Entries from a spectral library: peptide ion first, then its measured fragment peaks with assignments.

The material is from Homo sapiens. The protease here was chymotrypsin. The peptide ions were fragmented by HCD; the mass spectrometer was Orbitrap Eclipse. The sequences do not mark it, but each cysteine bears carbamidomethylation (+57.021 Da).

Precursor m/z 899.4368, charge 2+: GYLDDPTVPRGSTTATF
	120.080(3) (imm(F))
	129.102(2)
	136.075(12) (imm(Y))
	137.177(2)
	166.086(8) (y1)
	173.092(3) (TA internal)
	181.097(5) (PT-H2O internal)
	181.560(2)
	193.097(34) (a2)
	199.108(3) (PT internal)
	221.092(28) (b2)
	229.118(5) (LD internal)
	249.123(4) (y2-H2O)
	249.160(2)
	254.160(2) (PR internal)
	267.134(14) (y2)
	280.166(3)
	288.083(2)
	296.125(3)
	320.160(2) (y3-H2O)
	334.176(8) (b3)
	344.146(14) (LDD internal)
	392.183(3) (YLD internal)
	405.141(2)
	411.151(2)
	449.203(3) (b4)
	536.236(2) (a5)
	564.231(3) (b5)
	582.299(3)
	608.816(2) (y12-H2O 2+)
	618.282(2)
	671.348(3)
	728.381(2)
	754.383(3)
	772.395(4)
	790.406(3)
	843.389(3) (b8-H2O)
	861.403(4) (b8)
	879.465(2)
	897.478(3)
	919.461(6) (y9-H2O)
	937.474(68) (y9)
	940.520(7)
	968.515(9)
	1025.552(3)
	1036.541(8) (y10)
	1041.569(4)
	1051.553(4)
	1069.562(5)
	1083.542(3)
	1087.571(3)
	1137.587(10) (y11)
	1190.615(6)
	1198.589(2)
	1216.626(9) (y12-H2O)
	1234.640(100) (y12)
	1331.647(3) (y13-H2O)
	1349.665(13) (y13)
	1446.683(3) (y14-H2O)
	1460.694(2) (b14)
	1464.692(16) (y14)
	1503.740(5) (a15)
	1531.731(5) (b15)
	1577.772(3) (y15)
Estimated confidence: secure

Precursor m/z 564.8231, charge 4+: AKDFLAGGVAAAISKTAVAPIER
	120.080(54) (imm(F))
	129.102(63)
	132.102(20)
	157.133(15)
	166.086(52)
	173.128(16)
	175.119(13) (y1)
	181.555(22)
	183.149(18)
	185.128(15)
	185.165(20)
	188.070(73)
	197.128(13)
	201.123(35)
	205.097(58)
	211.144(17)
	214.118(14) (GGV internal)
	216.134(31)
	229.118(18)
	245.186(13)
	257.652(41) (y4 2+)
	279.170(17)
	282.145(25)
	300.155(33)
	318.182(15)
	353.218(16)
	381.213(34)
	399.222(19)
	417.244(16) (y3)
	425.725(28)
	514.299(100) (y4)
	547.270(25)
	575.319(21) (b5)
	585.336(46) (y5)
	593.355(17)
	596.809(26)
	600.352(13)
	628.370(45) (y12 2+)
	632.330(35)
	646.353(13) (b6)
	658.379(16)
	663.889(38) (y13 2+)
	666.838(83)
	675.843(33)
	684.405(35) (y6)
	699.410(68) (y14 2+)
	712.427(17)
	716.368(28)
	740.468(16)
	755.439(34) (y7)
	760.401(52) (b8)
	787.429(20)
	794.481(15)
	811.504(58)
	812.494(16)
	850.443(70)
	856.488(78) (y8)
	859.466(39) (b9)
	883.473(18)
	924.588(27)
	930.501(14) (b10)
	963.524(35)
	984.571(13) (y9)
	1071.617(32) (y10)
Estimated confidence: secure